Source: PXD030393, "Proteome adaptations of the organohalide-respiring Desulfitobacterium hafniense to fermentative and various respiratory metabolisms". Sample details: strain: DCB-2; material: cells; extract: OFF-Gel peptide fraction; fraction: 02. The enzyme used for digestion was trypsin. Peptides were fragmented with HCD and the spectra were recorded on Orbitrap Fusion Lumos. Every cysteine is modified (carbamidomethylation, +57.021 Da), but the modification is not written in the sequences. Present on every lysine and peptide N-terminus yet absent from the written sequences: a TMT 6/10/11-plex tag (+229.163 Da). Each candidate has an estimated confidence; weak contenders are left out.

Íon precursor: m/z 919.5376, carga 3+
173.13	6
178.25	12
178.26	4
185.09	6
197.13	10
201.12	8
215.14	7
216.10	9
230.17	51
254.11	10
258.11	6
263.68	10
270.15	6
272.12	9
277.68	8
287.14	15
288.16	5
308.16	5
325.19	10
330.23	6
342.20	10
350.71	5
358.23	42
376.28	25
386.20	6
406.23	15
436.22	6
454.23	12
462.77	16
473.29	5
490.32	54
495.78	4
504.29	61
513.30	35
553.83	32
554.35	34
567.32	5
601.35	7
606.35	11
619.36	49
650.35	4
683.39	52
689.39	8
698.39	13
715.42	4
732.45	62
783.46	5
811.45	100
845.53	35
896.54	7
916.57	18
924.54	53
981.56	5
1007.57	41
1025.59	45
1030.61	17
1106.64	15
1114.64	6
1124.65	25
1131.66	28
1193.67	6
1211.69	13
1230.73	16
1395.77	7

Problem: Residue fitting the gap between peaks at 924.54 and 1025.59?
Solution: Spacing 101.05 -> threonine (T), residue mass 101.05.

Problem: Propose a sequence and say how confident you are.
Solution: QPVEQITVSTTLVTNAILENK (confident)

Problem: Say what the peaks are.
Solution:
mz,ion
376.28,y1 +K
490.32,y2 +N
619.36,y3 +E
732.45,y4 +L
845.53,y5 +I
916.57,y6 +A
1030.61,y7 +N
1131.66,y8 +T
1230.73,y9 +V
358.23,b1 +Q
554.35,b3 +PV
683.39,b4 +E
811.45,b5 +Q
924.54,b6 +I
1025.59,b7 +T
1124.65,b8 +V
1211.69,b9 +S
473.29,y2-17
601.35,y3-18
715.42,y4-17
1114.64,y8-17
1007.57,b7-18
1106.64,b8-18
1193.67,b9-18
1395.77,b11-18
330.23,a1
783.46,a5
896.54,a6
173.13,int. TV-28
197.13,int. PV
201.12,int. TV
215.14,int. IT
216.10,int. TN
258.11,int. EQ
270.15,int. TVS-18
287.14,int. TNA
288.16,int. TVS
386.20,int. VTNA
454.23,int. PVEQ
567.32,int. PVEQI
230.17,tag ion